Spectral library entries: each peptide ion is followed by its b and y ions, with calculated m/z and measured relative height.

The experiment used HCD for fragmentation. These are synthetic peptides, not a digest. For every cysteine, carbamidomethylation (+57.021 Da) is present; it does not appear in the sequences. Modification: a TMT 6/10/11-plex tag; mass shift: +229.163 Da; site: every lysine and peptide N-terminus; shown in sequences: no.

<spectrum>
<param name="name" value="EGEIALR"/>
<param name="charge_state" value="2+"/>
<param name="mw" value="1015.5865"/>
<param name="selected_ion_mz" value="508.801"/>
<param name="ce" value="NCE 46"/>
<mz>175.1190 288.2030 359.2128 416.2343 472.3242 545.2769 601.3668 658.3609 729.3980</mz>
<I>67 5 9 11 15 100 1 45 18</I>
<annotation>"y1" "y2" "b1" "b2" "y4" "b3" "y5" "b4" "b5"</annotation>
</spectrum>

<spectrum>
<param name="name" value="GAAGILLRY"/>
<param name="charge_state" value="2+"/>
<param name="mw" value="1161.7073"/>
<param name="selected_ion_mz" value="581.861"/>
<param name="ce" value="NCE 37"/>
<mz>182.0812 287.1917 338.1823 358.2288 429.2659 451.2664 486.2874 491.3240 564.3504 599.3714 677.4344 712.4555 734.4559 805.4930 825.5396 876.5302</mz>
<I>4 8 6 10 8 5 45 26 5 100 2 84 8 14 26 10</I>
<annotation>"y1" "b1" "y2" "b2" "b3" "y3" "b4" "b8++" "y4" "b5" "y5" "b6" "y6" "y7" "b7" "y8"</annotation>
</spectrum>

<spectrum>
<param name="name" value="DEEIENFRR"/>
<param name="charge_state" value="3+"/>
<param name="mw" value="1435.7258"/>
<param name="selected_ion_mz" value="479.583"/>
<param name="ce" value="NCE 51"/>
<mz>166.1137 175.1190 239.6479 296.6693 331.2201 345.1971 361.1906 417.7327 474.2397 478.2885 603.2823 716.3664 845.4090</mz>
<I>1 97 3 5 2 100 1 2 82 1 42 3 1</I>
<annotation>"y2++" "y1" "y3++" "y4++" "y2" "b1" "y5++" "y6++" "b2" "y3" "b3" "b4" "b5"</annotation>
</spectrum>

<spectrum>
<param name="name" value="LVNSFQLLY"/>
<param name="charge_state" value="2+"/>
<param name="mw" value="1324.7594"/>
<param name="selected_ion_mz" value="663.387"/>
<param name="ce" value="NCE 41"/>
<mz>182.0812 295.1652 343.2543 442.3227 556.3656 643.3976 790.4661 918.5247 1031.6086</mz>
<I>6 5 20 24 40 100 53 56 4</I>
<annotation>"y1" "y2" "b1" "b2" "b3" "b4" "b5" "b6" "b7"</annotation>
</spectrum>

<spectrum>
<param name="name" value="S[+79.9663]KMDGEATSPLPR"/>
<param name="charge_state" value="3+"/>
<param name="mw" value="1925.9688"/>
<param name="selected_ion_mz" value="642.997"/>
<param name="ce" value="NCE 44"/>
<mz>175.1190 241.6579 272.1717 377.7169 385.2558 397.1686 443.2371 482.3085 500.7506 529.2613 569.3406 593.7826 670.3882 741.4254 927.4894 1042.5164 1173.5569</mz>
<I>100 3 57 3 6 8 3 39 9 4 19 12 12 23 45 8 7</I>
<annotation>"y1" "y4++" "y2" "b2++" "y3" "b1" "b3++" "y4" "b4++" "b5++" "y5" "b6++" "y6" "y7" "y9" "y10" "y11"</annotation>
</spectrum>

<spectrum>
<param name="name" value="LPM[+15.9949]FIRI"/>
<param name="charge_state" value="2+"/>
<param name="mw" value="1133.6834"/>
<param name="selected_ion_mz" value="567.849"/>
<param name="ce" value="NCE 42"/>
<mz>132.1019 288.2030 343.2543 401.2871 440.3070 548.3555 587.3424 734.4108 792.4437</mz>
<I>3 8 100 4 5 7 13 6 3</I>
<annotation>"y1" "y2" "b1" "y3" "b2" "y4" "b3" "b4" "y6"</annotation>
</spectrum>

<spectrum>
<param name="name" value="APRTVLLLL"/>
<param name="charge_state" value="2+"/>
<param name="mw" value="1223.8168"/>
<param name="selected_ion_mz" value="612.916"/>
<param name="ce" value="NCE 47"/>
<mz>132.1019 245.1860 301.2073 328.2081 377.7423 398.2601 434.2843 490.8264 655.4089 754.4773 867.5613 924.6241 980.6454</mz>
<I>23 31 100 46 77 10 100 50 10 24 46 20 16</I>
<annotation>"y1" "y2" "b1" "b4++" "b5++" "b2" "b6++" "b7++" "b4" "b5" "b6" "y8" "b7"</annotation>
</spectrum>

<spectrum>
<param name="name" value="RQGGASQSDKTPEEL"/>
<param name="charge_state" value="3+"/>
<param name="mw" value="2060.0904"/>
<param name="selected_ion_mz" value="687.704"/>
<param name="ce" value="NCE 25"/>
<mz>558.7834 787.9362</mz>
<I>100 50</I>
<annotation>"b9++" "b11++"</annotation>
</spectrum>

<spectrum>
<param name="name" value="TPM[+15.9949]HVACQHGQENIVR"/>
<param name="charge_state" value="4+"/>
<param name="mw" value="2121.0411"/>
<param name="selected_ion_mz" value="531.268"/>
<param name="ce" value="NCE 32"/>
<mz>175.1190 274.1874 331.2179 356.6861 387.2714 406.2203 436.5444 441.7389 455.5515 476.7516 498.2377 501.3144 516.5880 521.7542 540.7809 541.2520 575.3060 579.2662 585.7835 597.9507 616.9609 620.7962 630.3569 654.3129 656.3148 682.8237 705.8489 712.3650 758.4155 774.3784 815.4370 868.3958 952.4959 1080.5544 1311.6222</mz>
<I>14 5 11 50 3 24 4 5 5 13 4 11 9 3 4 3 30 6 6 3 1 15 18 2 100 1 45 10 11 13 45 3 12 4 1</I>
<annotation>"y1" "y2" "b1" "b4++" "y3" "b5++" "b9+++" "b6++" "b10+++" "y8++" "b11+++" "y4" "y13+++" "b7++" "y9++" "b12+++" "b3" "b13+++" "b8++" "y15+++" "b14+++" "y10++" "y5" "b9++" "y11++" "b10++" "y12++" "b4" "y6" "y13++" "y7" "b13++" "y8" "y9" "y11"</annotation>
</spectrum>

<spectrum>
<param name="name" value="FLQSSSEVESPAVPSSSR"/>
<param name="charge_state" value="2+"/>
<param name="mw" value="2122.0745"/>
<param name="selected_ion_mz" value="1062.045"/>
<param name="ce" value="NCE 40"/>
<mz>175.1190 262.1510 349.1830 377.2386 436.2150 490.3227 533.2678 618.3813 632.3362 703.3734 705.4133 792.4453 800.4261 879.4774 887.4581 1008.5200 1016.5007 1107.5884 1115.5691 1236.6310 1244.6117 1323.6630 1331.6438 1418.6758 1505.7078 1633.7664 1746.8505</mz>
<I>27 8 7 100 3 50 56 38 8 4 16 13 25 12 30 37 7 13 12 13 4 7 6 6 10 5 5</I>
<annotation>"y1" "y2" "y3" "b1" "y4" "b2" "y5" "b3" "y6" "y7" "b4" "b5" "y8" "b6" "y9" "b7" "y10" "b8" "y11" "b9" "y12" "b10" "y13" "y14" "y15" "y16" "y17"</annotation>
</spectrum>

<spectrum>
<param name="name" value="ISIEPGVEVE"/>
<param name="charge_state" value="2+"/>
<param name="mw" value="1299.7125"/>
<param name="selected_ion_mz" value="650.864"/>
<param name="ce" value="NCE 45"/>
<mz>148.0604 247.1288 343.2543 430.2863 543.3704 672.4130 769.4657 826.4872 925.5556 1054.5981</mz>
<I>34 17 43 66 45 100 8 51 6 1</I>
<annotation>"y1" "y2" "b1" "b2" "b3" "b4" "b5" "b6" "b7" "b8"</annotation>
</spectrum>

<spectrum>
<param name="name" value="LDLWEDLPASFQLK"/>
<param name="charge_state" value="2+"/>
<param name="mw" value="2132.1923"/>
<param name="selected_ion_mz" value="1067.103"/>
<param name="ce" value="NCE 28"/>
<mz>343.2543 376.2757 458.2812 489.3598 571.3653 617.4184 757.4446 764.4868 851.5188 886.4872 1001.5141 1019.6087 1114.5981 1132.6927 1247.7197</mz>
<I>33 53 93 20 41 19 33 13 20 25 100 94 58 62 15</I>
<annotation>"b1" "y1" "b2" "y2" "b3" "y3" "b4" "y4" "y5" "b5" "b6" "y7" "b7" "y8" "y9"</annotation>
</spectrum>

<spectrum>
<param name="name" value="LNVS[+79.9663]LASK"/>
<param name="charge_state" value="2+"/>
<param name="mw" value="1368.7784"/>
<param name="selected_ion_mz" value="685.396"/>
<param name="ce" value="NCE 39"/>
<mz>343.2543 376.2757 457.2972 463.3078 534.3448 556.3656 647.4290</mz>
<I>80 100 81 50 35 25 22</I>
<annotation>"b1" "y1" "b2" "y2" "y3" "b3" "y4"</annotation>
</spectrum>